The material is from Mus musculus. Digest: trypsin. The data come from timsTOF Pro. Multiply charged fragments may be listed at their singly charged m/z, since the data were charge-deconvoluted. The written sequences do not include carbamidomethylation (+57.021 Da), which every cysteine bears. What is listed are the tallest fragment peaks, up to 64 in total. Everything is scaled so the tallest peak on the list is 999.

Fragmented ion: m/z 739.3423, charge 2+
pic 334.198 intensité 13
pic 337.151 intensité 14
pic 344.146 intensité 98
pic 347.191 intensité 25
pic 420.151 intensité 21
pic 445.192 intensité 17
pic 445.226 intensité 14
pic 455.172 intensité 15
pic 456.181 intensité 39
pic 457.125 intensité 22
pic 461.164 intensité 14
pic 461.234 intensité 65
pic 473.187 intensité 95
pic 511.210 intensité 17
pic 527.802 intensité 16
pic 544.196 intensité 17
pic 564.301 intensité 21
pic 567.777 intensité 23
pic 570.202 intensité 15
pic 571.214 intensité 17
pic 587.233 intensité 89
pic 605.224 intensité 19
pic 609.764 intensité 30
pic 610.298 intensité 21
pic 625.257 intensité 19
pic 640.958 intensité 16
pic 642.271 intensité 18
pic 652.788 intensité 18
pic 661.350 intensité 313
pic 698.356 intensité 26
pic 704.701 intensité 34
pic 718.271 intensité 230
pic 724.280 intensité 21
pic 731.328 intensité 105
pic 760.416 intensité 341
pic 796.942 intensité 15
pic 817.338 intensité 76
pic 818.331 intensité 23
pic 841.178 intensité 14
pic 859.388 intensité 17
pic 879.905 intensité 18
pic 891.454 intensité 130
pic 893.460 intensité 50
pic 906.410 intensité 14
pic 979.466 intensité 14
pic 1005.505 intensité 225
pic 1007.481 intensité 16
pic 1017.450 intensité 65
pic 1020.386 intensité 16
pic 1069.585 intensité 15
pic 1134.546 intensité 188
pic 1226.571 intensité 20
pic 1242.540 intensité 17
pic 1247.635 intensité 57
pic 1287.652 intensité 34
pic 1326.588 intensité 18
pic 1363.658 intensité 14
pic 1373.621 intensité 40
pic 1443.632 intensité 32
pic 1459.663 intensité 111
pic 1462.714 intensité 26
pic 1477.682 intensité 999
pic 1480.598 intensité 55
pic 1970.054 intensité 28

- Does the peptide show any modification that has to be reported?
  Yes, the peptide is modified: lactylation on K8.

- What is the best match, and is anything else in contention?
  DDIENMVK[Lactyl]NAEK
Chance of being right: 90%
Other contenders: none

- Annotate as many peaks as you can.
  [(344.146, "b(3)+"), (347.191, "y(3)+"), (445.192, "a(4)+"), (455.172, "b(4)-H2O+"), (461.234, "y(4)+"), (473.187, "b(4)+"), (567.777, "y(9)++"), (570.202, "b(5)-NH3+"), (587.233, "b(5)+"), (661.350, "y(5)+"), (718.271, "b(6)+"), (760.416, "y(6)+"), (817.338, "b(7)+"), (891.454, "y(7)+"), (1005.505, "y(8)+"), (1017.450, "b(8)+"), (1134.546, "y(9)+"), (1247.635, "y(10)+"), (1477.682, "precursor+")]

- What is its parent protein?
  Stress-70 protein, mitochondrial (Hspa9, P38647), residues 556 to 567.

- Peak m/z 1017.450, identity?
  m/z: 1017.450 | Ion: b(8)+ | Description: the first 8 residues (DDIENMVK), charge 1+

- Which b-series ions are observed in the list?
  b3, b4, b5, b6, b7 and b8.